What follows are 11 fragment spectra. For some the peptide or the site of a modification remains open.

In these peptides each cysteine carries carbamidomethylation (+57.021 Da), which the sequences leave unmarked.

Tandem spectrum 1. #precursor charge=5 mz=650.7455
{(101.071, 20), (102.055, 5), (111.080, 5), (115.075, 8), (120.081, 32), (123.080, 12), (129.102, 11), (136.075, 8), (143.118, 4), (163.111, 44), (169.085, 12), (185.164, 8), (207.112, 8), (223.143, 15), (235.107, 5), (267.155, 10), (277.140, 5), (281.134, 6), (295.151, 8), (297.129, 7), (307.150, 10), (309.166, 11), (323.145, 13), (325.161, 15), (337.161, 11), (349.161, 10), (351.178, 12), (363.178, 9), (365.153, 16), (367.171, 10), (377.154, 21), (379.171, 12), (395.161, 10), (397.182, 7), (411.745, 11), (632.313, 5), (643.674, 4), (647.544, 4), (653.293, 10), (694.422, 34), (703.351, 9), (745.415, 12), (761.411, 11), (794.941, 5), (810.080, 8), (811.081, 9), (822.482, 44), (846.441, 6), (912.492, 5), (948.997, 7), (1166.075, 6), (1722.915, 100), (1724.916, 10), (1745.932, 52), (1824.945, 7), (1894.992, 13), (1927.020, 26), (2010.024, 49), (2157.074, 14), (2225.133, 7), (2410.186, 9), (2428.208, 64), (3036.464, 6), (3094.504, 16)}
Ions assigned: -
Assignment: none found

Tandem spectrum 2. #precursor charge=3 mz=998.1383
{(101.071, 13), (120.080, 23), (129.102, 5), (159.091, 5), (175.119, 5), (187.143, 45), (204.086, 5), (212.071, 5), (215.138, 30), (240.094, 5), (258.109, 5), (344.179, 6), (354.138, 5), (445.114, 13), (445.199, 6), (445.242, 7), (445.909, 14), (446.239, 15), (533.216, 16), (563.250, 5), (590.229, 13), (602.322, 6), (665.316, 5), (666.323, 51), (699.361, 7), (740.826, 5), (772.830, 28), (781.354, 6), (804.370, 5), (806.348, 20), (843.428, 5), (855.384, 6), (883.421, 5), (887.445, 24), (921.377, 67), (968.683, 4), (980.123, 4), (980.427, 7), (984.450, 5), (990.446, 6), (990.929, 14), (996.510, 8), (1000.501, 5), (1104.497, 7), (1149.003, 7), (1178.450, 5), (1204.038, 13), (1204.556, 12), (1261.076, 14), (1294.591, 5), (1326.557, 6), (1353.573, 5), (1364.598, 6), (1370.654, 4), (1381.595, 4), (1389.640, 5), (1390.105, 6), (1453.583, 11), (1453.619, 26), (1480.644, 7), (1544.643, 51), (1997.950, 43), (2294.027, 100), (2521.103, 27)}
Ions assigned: -
Assignment: no peptide assigned

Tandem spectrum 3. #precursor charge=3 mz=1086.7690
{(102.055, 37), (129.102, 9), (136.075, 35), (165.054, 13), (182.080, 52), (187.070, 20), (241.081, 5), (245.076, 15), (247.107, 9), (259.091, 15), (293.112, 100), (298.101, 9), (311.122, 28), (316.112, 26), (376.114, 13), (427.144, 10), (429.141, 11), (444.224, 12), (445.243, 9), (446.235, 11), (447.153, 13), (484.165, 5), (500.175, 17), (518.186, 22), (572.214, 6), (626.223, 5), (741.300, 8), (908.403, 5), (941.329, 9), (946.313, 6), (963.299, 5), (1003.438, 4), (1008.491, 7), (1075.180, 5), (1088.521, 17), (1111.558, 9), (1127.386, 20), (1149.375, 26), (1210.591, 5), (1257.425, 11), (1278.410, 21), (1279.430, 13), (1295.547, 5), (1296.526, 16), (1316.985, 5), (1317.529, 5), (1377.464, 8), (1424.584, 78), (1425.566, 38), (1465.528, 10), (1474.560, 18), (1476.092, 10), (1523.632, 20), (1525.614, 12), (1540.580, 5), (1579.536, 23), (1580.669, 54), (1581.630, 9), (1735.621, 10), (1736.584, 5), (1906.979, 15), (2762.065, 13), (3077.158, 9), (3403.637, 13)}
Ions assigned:
102.055	a1
136.075	Imm-Y
182.080	y1
187.070	int EG
241.081	int EE-H2O
245.076	b2
259.091	int EE
293.112	y2-H2O
298.101	int GEE-H2O
311.122	y2
316.112	int GEE
376.114	b3
429.141	b4-H2O
447.153	b4
500.175	b5-H2O
518.186	b5
626.223	y5
941.329	y8
1003.438	b9
1149.375	y10
1278.410	y11
1295.547	b11
1377.464	y12
1424.584	b12
1474.560	b27++
1523.632	b13
1579.536	y14
1580.669	b14
1735.621	y16
2762.065	b25
3077.158	b28
Assignment: EDMAALEKDYEEVGVDSVEGEGEEEGEEY + a sodium ion in place of a proton (+21.982 Da) (site open)
Confidence in the match: highly likely

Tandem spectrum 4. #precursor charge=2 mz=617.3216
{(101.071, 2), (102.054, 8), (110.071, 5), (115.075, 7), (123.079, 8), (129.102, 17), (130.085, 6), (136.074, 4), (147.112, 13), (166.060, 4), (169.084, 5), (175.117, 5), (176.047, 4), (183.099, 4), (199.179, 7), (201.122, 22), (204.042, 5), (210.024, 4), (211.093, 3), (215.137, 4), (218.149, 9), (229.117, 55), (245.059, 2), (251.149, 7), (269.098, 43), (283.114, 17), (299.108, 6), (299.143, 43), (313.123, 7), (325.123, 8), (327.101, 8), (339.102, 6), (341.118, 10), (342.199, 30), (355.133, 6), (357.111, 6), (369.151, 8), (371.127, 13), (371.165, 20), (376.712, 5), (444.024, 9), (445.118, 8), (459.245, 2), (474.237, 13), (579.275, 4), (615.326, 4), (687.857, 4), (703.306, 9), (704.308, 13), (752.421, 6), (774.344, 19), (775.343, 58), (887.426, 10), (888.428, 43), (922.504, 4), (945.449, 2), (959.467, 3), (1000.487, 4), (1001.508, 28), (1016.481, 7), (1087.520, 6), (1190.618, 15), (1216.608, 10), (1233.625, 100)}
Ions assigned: -
Assignment: no reliable match

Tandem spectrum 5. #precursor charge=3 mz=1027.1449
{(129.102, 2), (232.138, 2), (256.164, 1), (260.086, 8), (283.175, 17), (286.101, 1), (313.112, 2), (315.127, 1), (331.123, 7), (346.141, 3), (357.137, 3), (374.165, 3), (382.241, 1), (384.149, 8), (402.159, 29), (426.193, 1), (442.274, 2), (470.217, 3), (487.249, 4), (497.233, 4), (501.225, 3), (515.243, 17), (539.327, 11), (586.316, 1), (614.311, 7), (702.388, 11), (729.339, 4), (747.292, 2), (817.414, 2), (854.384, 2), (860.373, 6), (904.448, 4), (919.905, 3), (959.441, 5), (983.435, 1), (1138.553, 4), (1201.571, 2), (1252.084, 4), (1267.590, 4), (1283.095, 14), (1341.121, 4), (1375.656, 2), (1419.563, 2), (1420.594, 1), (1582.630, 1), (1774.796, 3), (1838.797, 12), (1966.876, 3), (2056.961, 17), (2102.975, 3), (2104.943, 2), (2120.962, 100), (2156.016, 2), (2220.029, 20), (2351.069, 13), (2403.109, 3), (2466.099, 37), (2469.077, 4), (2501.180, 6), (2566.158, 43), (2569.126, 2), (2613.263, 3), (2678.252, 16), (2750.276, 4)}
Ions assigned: -
Assignment: not identified

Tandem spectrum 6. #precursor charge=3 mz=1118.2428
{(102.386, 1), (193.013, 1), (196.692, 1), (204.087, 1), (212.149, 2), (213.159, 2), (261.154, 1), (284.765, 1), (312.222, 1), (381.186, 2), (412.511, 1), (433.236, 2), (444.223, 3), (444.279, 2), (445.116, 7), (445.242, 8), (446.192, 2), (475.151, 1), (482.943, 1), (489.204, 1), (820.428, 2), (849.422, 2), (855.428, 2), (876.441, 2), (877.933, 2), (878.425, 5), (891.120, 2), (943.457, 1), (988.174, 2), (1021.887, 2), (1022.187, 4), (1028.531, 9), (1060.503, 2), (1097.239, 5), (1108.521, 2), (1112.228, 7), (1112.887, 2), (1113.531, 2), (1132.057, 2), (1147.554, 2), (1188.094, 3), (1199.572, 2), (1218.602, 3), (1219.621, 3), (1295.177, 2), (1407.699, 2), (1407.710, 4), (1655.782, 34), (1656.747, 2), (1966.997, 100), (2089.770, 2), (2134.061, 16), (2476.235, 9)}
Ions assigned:
433.236	y4
489.204	b4-H2O
876.441	b7
1112.228	parent-NH3+++
1188.094	y22++
1218.602	b10
1295.177	y24++
1407.710	y13
2134.061	y20
2476.235	y23
Assignment: DIYDQKLTLQPVDNSTISLQM[+15.9949]GTNKVASQK at M+1
Confidence in the match: about even

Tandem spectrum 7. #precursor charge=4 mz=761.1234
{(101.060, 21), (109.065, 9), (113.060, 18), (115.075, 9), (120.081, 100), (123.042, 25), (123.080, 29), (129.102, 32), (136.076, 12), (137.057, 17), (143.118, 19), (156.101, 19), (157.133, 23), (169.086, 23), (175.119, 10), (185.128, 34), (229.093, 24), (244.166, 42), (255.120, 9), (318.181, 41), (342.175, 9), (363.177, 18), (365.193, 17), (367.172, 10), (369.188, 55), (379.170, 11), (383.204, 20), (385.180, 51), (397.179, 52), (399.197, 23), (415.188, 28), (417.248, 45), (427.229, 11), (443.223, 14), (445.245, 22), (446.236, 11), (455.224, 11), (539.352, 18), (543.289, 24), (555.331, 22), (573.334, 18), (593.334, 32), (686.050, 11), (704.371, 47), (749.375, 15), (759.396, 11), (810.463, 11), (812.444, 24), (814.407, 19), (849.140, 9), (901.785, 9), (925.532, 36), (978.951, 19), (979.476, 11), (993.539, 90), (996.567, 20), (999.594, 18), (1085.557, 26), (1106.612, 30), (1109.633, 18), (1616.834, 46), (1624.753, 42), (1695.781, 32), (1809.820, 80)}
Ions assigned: -
Assignment: unidentified

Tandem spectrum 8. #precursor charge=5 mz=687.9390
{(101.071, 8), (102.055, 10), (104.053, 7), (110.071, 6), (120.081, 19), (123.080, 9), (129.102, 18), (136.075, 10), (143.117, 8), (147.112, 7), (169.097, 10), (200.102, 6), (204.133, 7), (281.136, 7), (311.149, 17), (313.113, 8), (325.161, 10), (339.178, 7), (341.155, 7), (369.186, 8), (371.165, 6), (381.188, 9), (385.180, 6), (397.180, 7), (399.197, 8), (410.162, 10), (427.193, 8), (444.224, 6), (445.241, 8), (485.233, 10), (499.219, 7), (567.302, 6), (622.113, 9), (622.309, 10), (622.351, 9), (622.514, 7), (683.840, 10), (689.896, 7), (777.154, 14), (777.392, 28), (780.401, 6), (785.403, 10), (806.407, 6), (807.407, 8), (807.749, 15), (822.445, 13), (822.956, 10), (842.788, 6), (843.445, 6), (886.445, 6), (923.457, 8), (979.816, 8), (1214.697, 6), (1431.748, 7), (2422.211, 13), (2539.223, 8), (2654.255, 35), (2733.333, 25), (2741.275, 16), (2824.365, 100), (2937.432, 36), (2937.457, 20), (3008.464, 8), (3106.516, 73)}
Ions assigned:
101.071	Imm-Q
102.055	a1
104.053	Imm-M
110.071	Imm-H
129.102	y1-H2O
136.075	Imm-Y
147.112	y1
204.133	y2
313.113	b3-H2O
410.162	b4-H2O
499.219	b5
780.401	y13++
886.445	y15-NH3++
979.816	y25+++
2539.223	y21
2654.255	y22
2824.365	y24
2937.457	y25
3008.464	y26
Assignment: ESNPALGIDCLHK[+68.0262]GSNDMQYQHVIETLIGK
Confidence in the match: less likely

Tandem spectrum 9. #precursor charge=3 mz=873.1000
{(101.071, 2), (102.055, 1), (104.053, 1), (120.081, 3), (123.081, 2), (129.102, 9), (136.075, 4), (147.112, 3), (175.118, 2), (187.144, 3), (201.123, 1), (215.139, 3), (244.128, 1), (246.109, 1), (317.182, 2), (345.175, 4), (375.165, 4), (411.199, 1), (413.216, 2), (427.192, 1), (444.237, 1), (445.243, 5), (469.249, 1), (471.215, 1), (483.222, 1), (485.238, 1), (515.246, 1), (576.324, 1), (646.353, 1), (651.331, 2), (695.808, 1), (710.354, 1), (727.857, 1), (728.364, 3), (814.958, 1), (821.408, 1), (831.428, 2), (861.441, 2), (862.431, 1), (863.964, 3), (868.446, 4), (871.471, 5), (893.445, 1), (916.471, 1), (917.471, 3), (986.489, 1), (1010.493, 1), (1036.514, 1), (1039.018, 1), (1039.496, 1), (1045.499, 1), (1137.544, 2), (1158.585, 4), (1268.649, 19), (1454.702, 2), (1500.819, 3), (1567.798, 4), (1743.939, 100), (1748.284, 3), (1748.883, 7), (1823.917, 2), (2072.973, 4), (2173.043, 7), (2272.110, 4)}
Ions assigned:
101.071	Imm-Q
104.053	Imm-M
129.102	y1-H2O
136.075	Imm-Y
147.112	y1
246.109	b3
317.182	a4
345.175	b4
444.237	b5
515.246	y8++
727.857	y12++
728.364	y12++ iso1
862.431	y15++
1036.514	y18++
1454.702	y12
1567.798	y13
2173.043	y19
2272.110	y20
Assignment: TSGVVTSCTGVLPQLSMVKYNCSK at M+1
Confidence in the match: highly likely
Order not shown by the fragments: T1-G3, S7-T9, G10-V11, P13-S16, M17-S23

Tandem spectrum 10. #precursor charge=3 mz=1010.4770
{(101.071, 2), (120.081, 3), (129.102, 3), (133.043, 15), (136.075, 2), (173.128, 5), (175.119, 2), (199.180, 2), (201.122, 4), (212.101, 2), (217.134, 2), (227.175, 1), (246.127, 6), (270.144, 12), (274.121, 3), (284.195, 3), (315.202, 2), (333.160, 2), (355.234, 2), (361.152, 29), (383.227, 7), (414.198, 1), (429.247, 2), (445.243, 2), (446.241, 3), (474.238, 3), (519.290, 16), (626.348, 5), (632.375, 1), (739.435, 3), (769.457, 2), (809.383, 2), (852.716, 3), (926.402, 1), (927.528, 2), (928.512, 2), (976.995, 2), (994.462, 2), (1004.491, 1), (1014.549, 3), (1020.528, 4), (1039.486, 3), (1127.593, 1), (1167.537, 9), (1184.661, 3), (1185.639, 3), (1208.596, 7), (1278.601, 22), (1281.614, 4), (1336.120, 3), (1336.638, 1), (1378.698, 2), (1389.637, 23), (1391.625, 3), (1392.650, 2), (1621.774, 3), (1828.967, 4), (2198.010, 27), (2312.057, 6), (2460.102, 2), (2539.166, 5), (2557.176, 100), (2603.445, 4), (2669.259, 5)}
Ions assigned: -
Assignment: unknown

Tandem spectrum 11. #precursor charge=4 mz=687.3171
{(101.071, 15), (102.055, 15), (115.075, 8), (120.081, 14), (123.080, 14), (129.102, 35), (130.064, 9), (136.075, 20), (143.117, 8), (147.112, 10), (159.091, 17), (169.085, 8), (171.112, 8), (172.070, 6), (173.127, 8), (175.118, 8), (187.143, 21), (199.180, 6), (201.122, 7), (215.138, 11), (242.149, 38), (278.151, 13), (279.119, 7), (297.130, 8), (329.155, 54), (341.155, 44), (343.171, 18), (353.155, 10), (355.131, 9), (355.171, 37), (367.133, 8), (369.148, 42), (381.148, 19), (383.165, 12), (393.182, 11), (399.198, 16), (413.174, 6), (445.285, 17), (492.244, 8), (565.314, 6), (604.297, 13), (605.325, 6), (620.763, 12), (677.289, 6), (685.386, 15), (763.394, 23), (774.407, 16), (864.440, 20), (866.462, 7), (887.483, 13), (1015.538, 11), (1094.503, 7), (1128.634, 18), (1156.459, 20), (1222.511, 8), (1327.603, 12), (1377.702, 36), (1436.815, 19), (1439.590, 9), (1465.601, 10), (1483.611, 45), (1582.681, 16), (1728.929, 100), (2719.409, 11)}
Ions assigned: -
Assignment: unidentified

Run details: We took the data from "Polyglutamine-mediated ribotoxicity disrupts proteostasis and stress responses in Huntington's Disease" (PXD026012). Species in the dataset: Homo sapiens and Mus musculus. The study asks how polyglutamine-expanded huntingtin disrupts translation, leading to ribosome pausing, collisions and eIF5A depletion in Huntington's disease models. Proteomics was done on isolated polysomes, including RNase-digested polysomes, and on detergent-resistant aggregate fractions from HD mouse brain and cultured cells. Cleavage enzyme: trypsin. The software merged each recognised isotope cluster into one peak at charge 1.